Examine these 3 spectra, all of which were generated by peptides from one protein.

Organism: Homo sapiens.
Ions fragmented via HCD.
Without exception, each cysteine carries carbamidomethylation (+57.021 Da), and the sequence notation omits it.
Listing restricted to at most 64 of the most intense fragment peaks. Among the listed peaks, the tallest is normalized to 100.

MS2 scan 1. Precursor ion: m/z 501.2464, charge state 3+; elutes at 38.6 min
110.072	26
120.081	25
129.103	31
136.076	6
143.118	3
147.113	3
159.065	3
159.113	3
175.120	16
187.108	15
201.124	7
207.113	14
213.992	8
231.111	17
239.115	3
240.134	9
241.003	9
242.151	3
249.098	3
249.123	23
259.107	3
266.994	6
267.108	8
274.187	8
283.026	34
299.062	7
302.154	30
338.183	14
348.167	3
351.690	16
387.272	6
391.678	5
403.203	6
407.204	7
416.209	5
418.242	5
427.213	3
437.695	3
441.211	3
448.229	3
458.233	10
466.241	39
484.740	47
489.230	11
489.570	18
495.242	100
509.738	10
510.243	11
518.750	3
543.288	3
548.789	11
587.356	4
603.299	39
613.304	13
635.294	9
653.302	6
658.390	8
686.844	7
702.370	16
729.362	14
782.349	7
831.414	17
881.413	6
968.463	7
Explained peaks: H immonium = 110.072, F immonium = 120.081, Y immonium = 136.076, y1 = 175.120, int(HE-CO) = 239.115, int(HE-H2O) = 249.098, a2 = 249.123, b2-H2O = 259.107, int(HE) = 267.108, y4++ = 302.154, y2 = 338.183, y5++ = 351.690, b6-H2O++ = 391.678, y6-H2O++ = 407.204, y6++ = 416.209, b7-H2O++ = 441.211, y3-H2O = 448.229, y10+++ = 458.233, y3 = 466.241, y7++ = 484.740, precursor-H2O+++ = 495.242, b8-H2O++ = 509.738, b8-H2O++ isotope = 510.243, b8++ = 518.750, y8++ = 548.789, y4 = 603.299, y9++ = 613.304, b5-H2O = 653.302, y10++ = 686.844, y5 = 702.370, b6-H2O = 782.349, y6 = 831.414, b7-H2O = 881.413, y7 = 968.463
Call: EFEKHEVHQYR (confidence 99%)

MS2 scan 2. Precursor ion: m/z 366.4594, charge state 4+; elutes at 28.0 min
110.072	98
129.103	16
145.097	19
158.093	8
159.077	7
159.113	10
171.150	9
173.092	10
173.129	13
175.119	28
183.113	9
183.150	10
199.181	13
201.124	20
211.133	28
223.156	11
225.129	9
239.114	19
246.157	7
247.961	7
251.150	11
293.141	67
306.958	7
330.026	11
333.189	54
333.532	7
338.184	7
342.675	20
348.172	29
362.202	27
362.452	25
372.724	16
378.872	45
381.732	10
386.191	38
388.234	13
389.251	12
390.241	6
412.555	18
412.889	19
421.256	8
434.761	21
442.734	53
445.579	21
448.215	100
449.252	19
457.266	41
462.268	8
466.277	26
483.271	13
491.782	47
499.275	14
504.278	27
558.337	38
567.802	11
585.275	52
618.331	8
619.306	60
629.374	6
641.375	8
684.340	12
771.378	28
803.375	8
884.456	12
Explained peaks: H immonium = 110.072, y1-NH3 = 158.093, int(SA) = 159.077, int(VT-CO) = 173.129, y1 = 175.119, int(VT-H2O) = 183.113, int(VT) = 201.124, int(HI-CO) = 223.156, b4-NH3++ = 225.129, int(TH) = 239.114, y2 = 246.157, int(HI) = 251.150, y5++ = 293.141, y3 = 333.189, int(VTH) = 338.184, y6++ = 342.675, precursor-NH3++++ = 362.202, precursor-NH3++++ isotope = 362.452, y10+++ = 378.872, b7-NH3++ = 381.732, y7++ = 386.191, b7++ = 390.241, y11+++ = 412.555, y11+++ isotope = 412.889, y8++ = 442.734, y12+++ = 445.579, y4 = 448.215, b4-NH3 = 449.252, b4 = 466.277, y9++ = 499.275, y10++ = 567.802, y5 = 585.275, y11++ = 618.331, y6 = 684.340, y7 = 771.378, y8 = 884.456
Call: KVTHILSVHDSAR (confidence 99%)

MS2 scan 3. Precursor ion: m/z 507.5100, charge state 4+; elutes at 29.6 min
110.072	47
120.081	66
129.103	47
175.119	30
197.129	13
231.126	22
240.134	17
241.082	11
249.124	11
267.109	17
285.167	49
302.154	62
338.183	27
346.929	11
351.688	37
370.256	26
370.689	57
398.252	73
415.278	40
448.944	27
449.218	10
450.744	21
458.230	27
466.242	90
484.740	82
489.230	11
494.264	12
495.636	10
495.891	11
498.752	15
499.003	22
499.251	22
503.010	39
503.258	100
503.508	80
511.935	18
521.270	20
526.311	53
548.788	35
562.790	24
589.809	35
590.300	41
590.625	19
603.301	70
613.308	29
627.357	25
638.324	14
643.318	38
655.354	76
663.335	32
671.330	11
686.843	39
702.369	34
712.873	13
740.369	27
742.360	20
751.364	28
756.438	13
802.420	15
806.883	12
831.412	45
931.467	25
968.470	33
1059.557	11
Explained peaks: H immonium = 110.072, F immonium = 120.081, y1 = 175.119, int(HE) = 267.109, b2 = 285.167, y4++ = 302.154, y2 = 338.183, y5++ = 351.688, a3 = 370.256, b3 = 398.252, y3-NH3 = 449.218, y10+++ = 458.230, y3 = 466.242, y7++ = 484.740, int(QLQE) = 499.251, precursor-H2O++++ = 503.010, precursor-NH3++++ = 503.258, precursor-NH3++++ isotope = 503.508, b12+++ = 521.270, b4 = 526.311, y8++ = 548.788, b9-H2O++ = 589.809, b9-NH3++ = 590.300, y4 = 603.301, y9++ = 613.308, a5 = 627.357, b5-NH3 = 638.324, b5 = 655.354, b10++ = 663.335, y10++ = 686.843, y5 = 702.369, b11++ = 712.873, y11-H2O++ = 742.360, y11++ = 751.364, b6 = 802.420, y12-NH3++ = 806.883, y6 = 831.412, b7 = 931.467, y7 = 968.470, b8 = 1059.557
Call: RQLQEFEKHEVHQYR (confidence 99%)

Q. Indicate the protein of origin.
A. Dual specificity protein phosphatase 22 (DUSP22, Q9NRW4).

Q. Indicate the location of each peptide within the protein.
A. KVTHILSVHDSAR (30-42), RQLQEFEKHEVHQYR (133-147), EFEKHEVHQYR (137-147).

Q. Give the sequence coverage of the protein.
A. Out of 184 residues, 28; that is 15%.